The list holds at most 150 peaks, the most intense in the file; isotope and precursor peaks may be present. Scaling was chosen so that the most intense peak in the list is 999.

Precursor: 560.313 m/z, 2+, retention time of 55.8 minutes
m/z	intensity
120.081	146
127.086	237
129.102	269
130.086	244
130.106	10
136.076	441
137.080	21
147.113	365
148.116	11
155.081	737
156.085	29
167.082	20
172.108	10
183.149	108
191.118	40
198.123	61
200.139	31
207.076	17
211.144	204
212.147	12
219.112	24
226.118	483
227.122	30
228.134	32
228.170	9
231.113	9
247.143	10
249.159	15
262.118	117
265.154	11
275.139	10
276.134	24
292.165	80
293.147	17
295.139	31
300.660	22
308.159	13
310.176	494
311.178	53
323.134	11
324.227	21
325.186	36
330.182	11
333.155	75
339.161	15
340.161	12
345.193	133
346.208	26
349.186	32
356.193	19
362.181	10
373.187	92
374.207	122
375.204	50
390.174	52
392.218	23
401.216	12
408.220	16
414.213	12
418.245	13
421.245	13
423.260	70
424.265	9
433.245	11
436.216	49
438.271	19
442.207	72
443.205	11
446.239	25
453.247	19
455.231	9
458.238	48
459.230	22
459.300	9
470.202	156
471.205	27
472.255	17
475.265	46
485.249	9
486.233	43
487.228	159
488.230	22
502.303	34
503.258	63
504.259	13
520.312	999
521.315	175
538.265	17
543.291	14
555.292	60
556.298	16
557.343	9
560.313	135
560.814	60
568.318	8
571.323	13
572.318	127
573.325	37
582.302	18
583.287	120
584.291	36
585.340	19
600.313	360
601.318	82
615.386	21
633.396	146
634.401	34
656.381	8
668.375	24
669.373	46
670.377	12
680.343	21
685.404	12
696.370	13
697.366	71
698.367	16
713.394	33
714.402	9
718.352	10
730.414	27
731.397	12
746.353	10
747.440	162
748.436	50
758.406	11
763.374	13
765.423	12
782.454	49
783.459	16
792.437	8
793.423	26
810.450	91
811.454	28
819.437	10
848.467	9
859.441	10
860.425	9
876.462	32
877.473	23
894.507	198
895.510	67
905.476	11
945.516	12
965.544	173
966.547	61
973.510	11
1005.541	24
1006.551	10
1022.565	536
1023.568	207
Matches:
* PGAFNLPLYK | secure
Mods: none; Elemental formula: C55H82N12O13; Theoretical neutral mass: 1118.6124 Da; Intensity explained: 88%; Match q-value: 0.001; Measured neutral mass: 1118.611 Da
Explained peaks:
F immonium	120.08
a2	127.09
y1-H2O	129.10
y1-NH3	130.09
y1-H2O 13C	130.11
Y immonium	136.08
Y immonium 13C	137.08
y1	147.11
y1 13C	148.12
b2	155.08
b2 13C	156.09
int LP-CO	183.15
int AF-CO	191.12
a3	198.12
int NL-CO	200.14
int LP	211.14
int LP 13C	212.15
int AF	219.11
b3	226.12
b3 13C	227.12
int NL	228.13
int FN	262.12
int GAF	276.13
y2-H2O	292.17
y2-NH3	293.15
y2	310.18
y2 13C	311.18
int LPL	324.23
int NLP	325.19
int AFN	333.16
a4	345.19
b4	373.19
int PLY	374.21
int FNL	375.20
int GAFN	390.17
y3	423.26
y3 13C	424.27
int NLPL	438.27
int AFNL	446.24
b5-NH3	470.20
b5-NH3 13C	471.21
int FNLP	472.26
b5	487.23
b5 13C	488.23
y4-H2O	502.30
y4	520.31
y4 13C	521.32
precursor++	560.31
precursor++ 13C	560.81
a6	572.32
a6 13C	573.33
b6-H2O	582.30
b6-NH3	583.29
b6-NH3 13C	584.29
b6	600.31
b6 13C	601.32
y5	633.40
y5 13C	634.40
a7	669.37
a7 13C	670.38
b7-NH3	680.34
b7	697.37
b7 13C	698.37
y6-NH3	730.41
y6	747.44
a8	782.45
a8 13C	783.46
b8-H2O	792.44
b8-NH3	793.42
b8	810.45
b8 13C	811.45
y7	894.51
y7 13C	895.51
a9	945.52
y8	965.54
y8 13C	966.55
b9	973.51
y9-NH3	1005.54
y9-NH3 13C	1006.55
y9	1022.57
y9 13C	1023.57

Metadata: Conditions of this sample: organism: Metallosphaera javensis; material: whole cells; treatment: none (host monoculture). The peptides come from proteins digested with trypsin. Spectra were acquired by HCD fragmentation; the instrument was Orbitrap Exploris 480.